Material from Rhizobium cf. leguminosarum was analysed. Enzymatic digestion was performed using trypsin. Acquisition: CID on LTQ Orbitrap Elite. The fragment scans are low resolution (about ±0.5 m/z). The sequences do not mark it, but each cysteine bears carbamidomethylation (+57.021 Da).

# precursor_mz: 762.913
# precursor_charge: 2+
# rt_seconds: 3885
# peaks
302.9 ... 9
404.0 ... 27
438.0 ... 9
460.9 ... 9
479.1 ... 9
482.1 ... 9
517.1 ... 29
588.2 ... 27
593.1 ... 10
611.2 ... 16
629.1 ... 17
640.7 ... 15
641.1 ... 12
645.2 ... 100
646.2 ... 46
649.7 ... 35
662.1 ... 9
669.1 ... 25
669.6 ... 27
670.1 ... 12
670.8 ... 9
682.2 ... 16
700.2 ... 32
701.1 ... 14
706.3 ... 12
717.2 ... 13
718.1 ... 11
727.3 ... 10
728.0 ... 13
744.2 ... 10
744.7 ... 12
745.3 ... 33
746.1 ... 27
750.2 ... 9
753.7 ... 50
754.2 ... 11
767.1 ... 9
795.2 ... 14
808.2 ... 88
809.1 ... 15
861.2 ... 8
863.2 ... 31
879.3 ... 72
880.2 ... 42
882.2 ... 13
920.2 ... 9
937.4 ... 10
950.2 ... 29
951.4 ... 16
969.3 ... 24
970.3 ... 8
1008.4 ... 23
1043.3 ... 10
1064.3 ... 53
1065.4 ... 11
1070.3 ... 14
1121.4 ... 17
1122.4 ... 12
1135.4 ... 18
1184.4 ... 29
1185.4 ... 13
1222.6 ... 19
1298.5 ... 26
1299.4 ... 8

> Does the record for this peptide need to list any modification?
Nope.

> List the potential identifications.
IIYANAAYGALTGAR
Conf.: 0.99

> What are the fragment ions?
{"302.9": "y3", "404.0": "y4", "517.1": "y5", "588.2": "y6", "645.2": "y7", "808.2": "y8", "879.3": "y9", "950.2": "y10", "1064.3": "y11", "1135.4": "y12", "1298.5": "y13", "649.7": "y13 2+", "706.3": "y14 2+", "717.2": "b7", "937.4": "b9", "1008.4": "b10", "1121.4": "b11", "1222.6": "b12", "861.2": "y9-H2O", "629.1": "b6-NH3", "700.2": "b7-NH3", "863.2": "b8-NH3", "920.2": "b9-NH3", "753.7": "precursor-H2O 2+", "701.1": "b7-NH3 iso1", "809.1": "y8 iso1", "880.2": "y9 iso1", "951.4": "y10 iso1", "1065.4": "y11 iso1", "1122.4": "b11 iso1", "1299.4": "y13 iso1"}

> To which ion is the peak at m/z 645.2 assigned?
mz=645.2; ion=y7; description=the last 7 residues (GALTGAR), charge 1+

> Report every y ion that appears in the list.
y3, y4, y5, y6, y7, y8, y9, y10, y11, y12, y13 and y14.

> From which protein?
histidine kinase (A4A59_27535, A0A154ICY2, Rhizobium leguminosarum), residues 108 to 122; number of other genes with the same peptide: 20.

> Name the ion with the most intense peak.
m/z 645.2 is due to y7, that is, the last 7 residues (GALTGAR), charge 1+.